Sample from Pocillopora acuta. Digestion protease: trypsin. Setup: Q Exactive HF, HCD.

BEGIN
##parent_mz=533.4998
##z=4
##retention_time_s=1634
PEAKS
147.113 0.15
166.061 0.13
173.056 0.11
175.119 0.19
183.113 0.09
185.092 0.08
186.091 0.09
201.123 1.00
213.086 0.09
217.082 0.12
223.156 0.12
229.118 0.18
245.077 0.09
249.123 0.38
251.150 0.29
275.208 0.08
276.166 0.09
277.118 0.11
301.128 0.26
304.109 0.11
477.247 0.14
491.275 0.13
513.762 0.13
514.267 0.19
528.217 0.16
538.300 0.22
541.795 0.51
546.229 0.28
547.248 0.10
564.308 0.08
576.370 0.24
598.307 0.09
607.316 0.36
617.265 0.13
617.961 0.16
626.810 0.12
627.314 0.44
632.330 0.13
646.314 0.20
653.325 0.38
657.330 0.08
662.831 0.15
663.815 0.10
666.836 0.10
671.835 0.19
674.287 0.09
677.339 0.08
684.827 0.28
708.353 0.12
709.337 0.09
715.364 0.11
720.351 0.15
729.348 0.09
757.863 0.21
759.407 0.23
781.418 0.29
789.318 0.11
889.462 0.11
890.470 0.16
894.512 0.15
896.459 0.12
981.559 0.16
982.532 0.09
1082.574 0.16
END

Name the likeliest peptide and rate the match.
YHSSAAGDEMTSLKDYVTR, 99%

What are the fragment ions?
541.795: y9^2+
653.325: y5
607.316: y10^2+
781.418: y6
546.229: b5
301.128: b2
538.300: y4
757.863: y13^2+
175.119: y1
671.835: y11^2+
1082.574: y9
528.217: b5-18
894.512: y7
662.831: y11-18^2+
720.351: y12-18^2+
617.265: b6
491.275: y8^2+
789.318: b8
674.287: b7
729.348: y12^2+
276.166: y2
598.307: y10-18^2+

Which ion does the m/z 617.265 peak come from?
m/z 617.265 is due to b6, that is, the first 6 residues (YHSSAA), charge 1+.

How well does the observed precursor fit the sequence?
Taking 533.4995 as the calculated m/z, the error equals +0.6 ppm.

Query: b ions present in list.
b2, b5, b6, b7 and b8.